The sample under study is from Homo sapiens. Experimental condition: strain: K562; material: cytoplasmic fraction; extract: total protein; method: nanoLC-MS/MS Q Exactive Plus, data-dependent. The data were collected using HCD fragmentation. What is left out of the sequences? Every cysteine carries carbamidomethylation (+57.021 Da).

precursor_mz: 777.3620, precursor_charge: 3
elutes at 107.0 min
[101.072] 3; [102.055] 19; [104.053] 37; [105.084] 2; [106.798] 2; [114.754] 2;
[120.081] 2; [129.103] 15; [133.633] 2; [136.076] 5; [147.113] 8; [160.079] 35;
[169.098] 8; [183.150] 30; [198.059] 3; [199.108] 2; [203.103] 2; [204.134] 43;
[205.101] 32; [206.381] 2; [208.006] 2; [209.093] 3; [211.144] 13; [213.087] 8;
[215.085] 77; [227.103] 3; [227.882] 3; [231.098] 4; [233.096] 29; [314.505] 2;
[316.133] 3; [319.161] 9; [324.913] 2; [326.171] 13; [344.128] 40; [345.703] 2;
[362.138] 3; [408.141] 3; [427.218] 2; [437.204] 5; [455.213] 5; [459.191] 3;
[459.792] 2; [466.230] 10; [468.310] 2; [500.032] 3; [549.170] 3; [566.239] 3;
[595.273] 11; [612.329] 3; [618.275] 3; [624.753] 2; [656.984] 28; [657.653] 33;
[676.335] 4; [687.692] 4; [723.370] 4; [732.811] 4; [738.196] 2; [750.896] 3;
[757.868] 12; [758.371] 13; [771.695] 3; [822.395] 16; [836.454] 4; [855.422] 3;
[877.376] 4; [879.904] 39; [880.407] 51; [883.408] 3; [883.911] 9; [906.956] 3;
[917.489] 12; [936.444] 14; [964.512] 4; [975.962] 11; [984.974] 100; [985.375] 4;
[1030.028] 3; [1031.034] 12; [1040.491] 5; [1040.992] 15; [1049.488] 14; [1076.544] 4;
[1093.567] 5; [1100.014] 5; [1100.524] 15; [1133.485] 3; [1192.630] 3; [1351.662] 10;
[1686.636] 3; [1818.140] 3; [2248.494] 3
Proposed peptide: MTEPIDEYCVQQLKEFDGK [99%]
Mods: only the fixed ones; Molecular formula: C101H156N24O35S2; Monoisotopic mass: 2329.0606 Da; Precursor mass error: +1.5 ppm; Matched intensity: 77%; Observed mass: 2329.064 Da; Order not fixed by the main ion series: C9-Q11
Peak annotations: Q immonium at 101.072 | E immonium at 102.055 | M immonium at 104.053 | F immonium at 120.081 | y1-H2O at 129.103 | Y immonium at 136.076 | y1 at 147.113 | internal-PI-CO at 183.150 | internal-EP-CO at 199.108 | internal-TE-CO at 203.103 | y2 at 204.134 | a2 at 205.101 | internal-EP-H2O at 209.093 | internal-PI at 211.144 | internal-TE-H2O at 213.087 | b2-H2O at 215.085 | internal-EP at 227.103 | internal-TE at 231.098 | b2 at 233.096 | y3 at 319.161 | internal-PID at 326.171 | b3-H2O at 344.128 | b3 at 362.138 | internal-DEY at 408.141 | internal-EPID at 455.213 | b4 at 459.191 | y4 at 466.230 | y5 at 595.273 | internal-PIDEY at 618.275 | y16^3 at 656.984 | y11^2 at 676.335 | y6 at 723.370 | y12^2 at 757.868 | y12^2 isotope at 758.371 | prec-NH3^3 at 771.695 | y13^2 at 822.395 | y7 at 836.454 | y14^2 at 879.904 | y14^2 isotope at 880.407 | y15^2 at 936.444 | y8 at 964.512 | y16-H2O^2 at 975.962 | y16^2 at 984.974 | y17-H2O^2 at 1040.491 | y17-NH3^2 at 1040.992 | y17^2 at 1049.488 | y18^2 at 1100.014 | y11 at 1351.662